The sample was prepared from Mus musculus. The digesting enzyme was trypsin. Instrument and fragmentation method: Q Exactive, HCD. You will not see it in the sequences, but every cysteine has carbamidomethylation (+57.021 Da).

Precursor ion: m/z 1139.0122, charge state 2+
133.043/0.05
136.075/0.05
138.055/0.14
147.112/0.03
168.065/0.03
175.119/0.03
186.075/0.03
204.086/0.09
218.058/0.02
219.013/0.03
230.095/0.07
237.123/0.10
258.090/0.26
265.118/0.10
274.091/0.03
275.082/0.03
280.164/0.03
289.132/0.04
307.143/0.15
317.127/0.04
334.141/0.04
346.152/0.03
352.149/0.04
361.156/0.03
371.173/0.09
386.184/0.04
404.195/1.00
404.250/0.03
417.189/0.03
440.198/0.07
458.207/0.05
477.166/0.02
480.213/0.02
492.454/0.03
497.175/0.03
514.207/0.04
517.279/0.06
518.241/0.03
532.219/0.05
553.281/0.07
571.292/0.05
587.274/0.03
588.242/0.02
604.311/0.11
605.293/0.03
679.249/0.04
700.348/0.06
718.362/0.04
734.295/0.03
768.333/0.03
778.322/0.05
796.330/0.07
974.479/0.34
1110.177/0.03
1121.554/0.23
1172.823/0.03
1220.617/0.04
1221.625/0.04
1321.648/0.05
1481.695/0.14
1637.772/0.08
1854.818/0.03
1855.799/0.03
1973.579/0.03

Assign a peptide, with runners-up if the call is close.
{"TYSAGCGVCTVFPCLSIPCK": 0.99}

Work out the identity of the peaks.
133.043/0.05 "C(cam) immonium"
136.075/0.05 "Y immonium"
138.055/0.14 "?"
147.112/0.03 "y1"
168.065/0.03 "?"
175.119/0.03 "?"
186.075/0.03 "?"
204.086/0.09 "?"
218.058/0.02 "int(GC)"
219.013/0.03 "?"
230.095/0.07 "int(PC-CO)"
237.123/0.10 "a2"
258.090/0.26 "int(PC)"
265.118/0.10 "b2"
274.091/0.03 "?"
275.082/0.03 "int(GCG)"
280.164/0.03 "?"
289.132/0.04 "y2-H2O"
307.143/0.15 "y2"
317.127/0.04 "int(CGV)"
334.141/0.04 "b3-H2O"
346.152/0.03 "?"
352.149/0.04 "b3"
361.156/0.03 "int(VCT)"
371.173/0.09 "int(PCL)"
386.184/0.04 "y3-H2O"
404.195/1.00 "y3"
404.250/0.03 "?"
417.189/0.03 "?"
440.198/0.07 "?"
458.207/0.05 "int(PCLS)"
477.166/0.02 "?"
480.213/0.02 "b5"
492.454/0.03 "?"
497.175/0.03 "?"
514.207/0.04 "?"
517.279/0.06 "y4"
518.241/0.03 "int(FPCL)"
532.219/0.05 "?"
553.281/0.07 "?"
571.292/0.05 "int(PCLSI)"
587.274/0.03 "?"
588.242/0.02 "?"
604.311/0.11 "y5"
605.293/0.03 "?"
679.249/0.04 "b7-H2O"
700.348/0.06 "?"
718.362/0.04 "?"
734.295/0.03 "?"
768.333/0.03 "a8"
778.322/0.05 "b8-H2O"
796.330/0.07 "b8"
974.479/0.34 "y8"
1110.177/0.03 "?"
1121.554/0.23 "y9"
1172.823/0.03 "?"
1220.617/0.04 "y10"
1221.625/0.04 "y10 13C"
1321.648/0.05 "y11"
1481.695/0.14 "y12"
1637.772/0.08 "y14"
1854.818/0.03 "y16"
1855.799/0.03 "b17-H2O"
1973.579/0.03 "?"

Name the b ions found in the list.
b2, b3, b5 and b8.